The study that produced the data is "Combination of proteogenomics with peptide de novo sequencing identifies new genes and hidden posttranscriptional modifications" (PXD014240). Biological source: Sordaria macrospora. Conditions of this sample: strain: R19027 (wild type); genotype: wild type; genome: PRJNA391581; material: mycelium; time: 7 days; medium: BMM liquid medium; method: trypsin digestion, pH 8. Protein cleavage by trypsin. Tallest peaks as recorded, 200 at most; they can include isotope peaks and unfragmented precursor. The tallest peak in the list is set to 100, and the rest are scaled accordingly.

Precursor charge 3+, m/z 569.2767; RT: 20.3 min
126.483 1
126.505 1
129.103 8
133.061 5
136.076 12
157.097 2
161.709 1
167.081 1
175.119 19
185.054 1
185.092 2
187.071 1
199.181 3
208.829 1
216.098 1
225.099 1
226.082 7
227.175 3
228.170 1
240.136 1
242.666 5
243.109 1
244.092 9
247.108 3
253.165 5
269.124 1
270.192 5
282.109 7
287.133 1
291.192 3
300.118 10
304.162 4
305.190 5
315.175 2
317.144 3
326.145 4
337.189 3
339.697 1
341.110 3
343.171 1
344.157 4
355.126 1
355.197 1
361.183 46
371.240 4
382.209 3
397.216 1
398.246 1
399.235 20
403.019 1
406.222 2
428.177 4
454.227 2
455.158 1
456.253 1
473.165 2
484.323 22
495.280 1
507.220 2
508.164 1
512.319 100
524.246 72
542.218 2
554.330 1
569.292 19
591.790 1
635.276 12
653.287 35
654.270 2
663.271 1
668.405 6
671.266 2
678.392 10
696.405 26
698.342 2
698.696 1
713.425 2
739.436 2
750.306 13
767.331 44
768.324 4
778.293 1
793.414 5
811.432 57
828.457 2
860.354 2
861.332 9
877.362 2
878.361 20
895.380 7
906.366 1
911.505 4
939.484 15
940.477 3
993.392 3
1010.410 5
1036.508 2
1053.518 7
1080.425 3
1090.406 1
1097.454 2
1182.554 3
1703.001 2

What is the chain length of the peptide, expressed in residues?
The peptide is 14 residues long.

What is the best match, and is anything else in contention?
LRELPSDQNEYGER (very high)

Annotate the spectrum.
136.076 (imm(Y)); 157.097 (int(PS-CO)); 167.081 (int(PS-H2O)); 175.119 (y1); 185.092 (int(PS)); 187.071 (int(GE)); 216.098 (int(DQ-CO)); 243.109 (int(QN)); 244.092 (int(DQ)); 253.165 (b2-NH3); 270.192 (b2); 282.109 (int(PSD-H2O)); 287.133 (y2-NH3); 300.118 (int(PSD)); 304.162 (y2); 305.190 (b5++); 339.697 (b6-H2O++); 343.171 (y3-H2O); 344.157 (y3-NH3); 361.183 (y3); 371.240 (a3); 382.209 (b3-NH3); 397.216 (b7-H2O++); 399.235 (b3); 406.222 (b7++); 428.177 (int(PSDQ)); 484.323 (a4); 507.220 (y4-NH3); 512.319 (b4); 524.246 (y4); 542.218 (int(PSDQN)); 591.790 (b10++); 635.276 (y5-H2O); 653.287 (y5); 668.405 (a6); 671.266 (int(PSDQNE)); 678.392 (b6-H2O); 696.405 (b6); 750.306 (y6-NH3); 767.331 (y6); 793.414 (b7-H2O); 811.432 (b7); 878.361 (y7-NH3); 895.380 (y7); 939.484 (b8); 993.392 (y8-NH3); 1010.410 (y8); 1036.508 (b9-NH3); 1080.425 (y9-NH3); 1097.454 (y9)

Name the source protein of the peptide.
Carboxymethylenebutenolidase (SMACR_07279, A0A8S8ZN25), residues 50 to 63.

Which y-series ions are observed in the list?
y1, y2, y3, y4, y5, y6, y7, y8 and y9.

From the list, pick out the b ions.
b2, b3, b4, b5, b6, b7, b8 and b10.

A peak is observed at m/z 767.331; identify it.
m/z 767.331 represents y6, namely the last 6 residues (NEYGER), charge 1+.